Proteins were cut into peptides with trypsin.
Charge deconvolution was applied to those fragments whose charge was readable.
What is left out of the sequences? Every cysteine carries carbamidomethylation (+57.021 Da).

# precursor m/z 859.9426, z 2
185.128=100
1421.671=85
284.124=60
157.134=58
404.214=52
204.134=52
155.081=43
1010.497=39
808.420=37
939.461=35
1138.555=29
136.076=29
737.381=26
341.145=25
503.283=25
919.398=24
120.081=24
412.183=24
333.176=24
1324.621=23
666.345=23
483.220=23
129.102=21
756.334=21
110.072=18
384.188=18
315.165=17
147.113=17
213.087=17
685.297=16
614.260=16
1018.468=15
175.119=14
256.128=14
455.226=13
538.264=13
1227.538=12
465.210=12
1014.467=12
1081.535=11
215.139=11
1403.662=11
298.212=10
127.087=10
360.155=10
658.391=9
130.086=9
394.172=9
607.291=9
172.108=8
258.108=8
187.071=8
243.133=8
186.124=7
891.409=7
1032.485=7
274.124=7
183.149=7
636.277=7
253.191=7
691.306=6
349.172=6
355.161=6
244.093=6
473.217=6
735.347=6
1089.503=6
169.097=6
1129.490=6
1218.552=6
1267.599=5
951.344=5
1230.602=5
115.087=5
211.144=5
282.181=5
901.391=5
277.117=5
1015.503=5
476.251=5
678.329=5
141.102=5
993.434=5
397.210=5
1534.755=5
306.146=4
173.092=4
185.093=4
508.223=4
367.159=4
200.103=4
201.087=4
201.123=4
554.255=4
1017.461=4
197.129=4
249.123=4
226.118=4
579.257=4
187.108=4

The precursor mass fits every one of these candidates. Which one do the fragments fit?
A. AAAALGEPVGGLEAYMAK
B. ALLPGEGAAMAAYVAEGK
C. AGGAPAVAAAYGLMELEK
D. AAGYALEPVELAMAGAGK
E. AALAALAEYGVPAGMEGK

Candidate B, ALLPGEGAAMAAYVAEGK. Matching b and y ions: 2 for A, 18 for B, 3 for C, 3 for D and 3 for E.

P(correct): 99%
Interpreted peaks:
147.11,y1
204.13,y2
333.18,y3
404.21,y4
503.28,y5
666.35,y6
737.38,y7
808.42,y8
939.46,y9
1010.50,y10
1081.54,y11
1138.56,y12
1267.60,y13
1324.62,y14
1421.67,y15
1534.76,y16
185.13,b2
298.21,b3
129.10,y1-H2O
130.09,y1-NH3
186.12,y2-H2O
187.11,y2-NH3
315.17,y3-H2O
1403.66,y15-H2O
157.13,a2
127.09,internal-PG-CO
155.08,internal-PG
173.09,internal-AE-CO
183.15,internal-LP-CO
187.07,internal-GE
200.10,internal-GAA
201.09,internal-AE
211.14,internal-LP
244.09,internal-GEG
258.11,internal-EGA
274.12,internal-AAM
284.12,internal-PGE
306.15,internal-AAY
341.15,internal-PGEG
397.21,internal-LPGE
412.18,internal-PGEGA
483.22,internal-PGEGAA
136.08,Imm-Y